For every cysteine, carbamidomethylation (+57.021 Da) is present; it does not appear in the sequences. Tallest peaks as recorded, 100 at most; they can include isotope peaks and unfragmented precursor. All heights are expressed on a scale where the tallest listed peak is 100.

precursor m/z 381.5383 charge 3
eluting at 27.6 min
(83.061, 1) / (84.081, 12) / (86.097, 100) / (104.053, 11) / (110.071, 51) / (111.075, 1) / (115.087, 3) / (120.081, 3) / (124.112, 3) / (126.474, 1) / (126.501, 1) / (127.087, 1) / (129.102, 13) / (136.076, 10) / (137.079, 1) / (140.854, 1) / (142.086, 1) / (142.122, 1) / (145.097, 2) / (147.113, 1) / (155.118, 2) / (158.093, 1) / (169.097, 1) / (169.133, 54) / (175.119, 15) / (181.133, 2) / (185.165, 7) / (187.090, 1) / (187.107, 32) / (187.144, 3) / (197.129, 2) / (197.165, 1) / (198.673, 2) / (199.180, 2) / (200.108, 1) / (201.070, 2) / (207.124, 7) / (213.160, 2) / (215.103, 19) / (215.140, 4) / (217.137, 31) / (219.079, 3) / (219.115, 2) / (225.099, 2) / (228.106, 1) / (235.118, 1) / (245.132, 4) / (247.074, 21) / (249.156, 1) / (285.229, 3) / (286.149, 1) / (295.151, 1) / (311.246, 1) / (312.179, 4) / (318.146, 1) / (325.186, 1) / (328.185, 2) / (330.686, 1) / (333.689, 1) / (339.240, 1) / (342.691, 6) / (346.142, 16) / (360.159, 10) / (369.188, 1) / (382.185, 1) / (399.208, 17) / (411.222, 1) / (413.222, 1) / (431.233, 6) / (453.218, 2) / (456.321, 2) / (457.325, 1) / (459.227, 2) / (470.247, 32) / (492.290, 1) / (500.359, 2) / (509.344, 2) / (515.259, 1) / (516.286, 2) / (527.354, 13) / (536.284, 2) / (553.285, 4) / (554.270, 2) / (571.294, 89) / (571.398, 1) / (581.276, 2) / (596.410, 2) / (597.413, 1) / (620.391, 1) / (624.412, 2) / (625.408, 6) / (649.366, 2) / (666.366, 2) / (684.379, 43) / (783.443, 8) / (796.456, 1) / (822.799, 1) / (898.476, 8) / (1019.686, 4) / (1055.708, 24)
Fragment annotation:
imm L/I 86.10
imm M 104.05
imm H 110.07
imm H isotope 111.08
y1-NH3 158.09
y1 175.12
int. VI-CO 185.17
int. DV-CO 187.11
int. IT-CO 187.14
int. IT-H2O 197.13
y3^2 200.11
int. VI 213.16
int. DV 215.10
int. IT 215.14
a2 217.14
int. MD-CO 219.08
int. SH 225.10
b2 245.13
int. MD 247.07
y5^2 286.15
y2-NH3 295.15
y2 312.18
int. DVI 328.19
y6-H2O^2 333.69
y6^2 342.69
int. MDV 346.14
b3 360.16
y3 399.21
a4 431.23
y4-NH3 453.22
b4 459.23
y4 470.25
y9^2 515.26
y5-H2O 553.29
y5-NH3 554.27
y5 571.29
y6-H2O 666.37
y6 684.38
y7 783.44
y8 898.48
Putative peptide: LMDVITASHR
Reliability: 99%
PTMs: none | Elemental formula: C48H83N15O15S | Theoretical neutral mass: 1141.5914 Da | Precursor error: +1.5 ppm | Matched intensity: 72% | From protein: tRNA nucleotidyltransferase (SMACR_03810, A0A8S9A8F0) | Protein's organism: Sordaria macrospora

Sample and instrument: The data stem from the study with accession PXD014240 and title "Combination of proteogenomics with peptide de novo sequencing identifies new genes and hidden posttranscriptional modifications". Biological source: Sordaria macrospora. Proteins were cut into peptides with trypsin.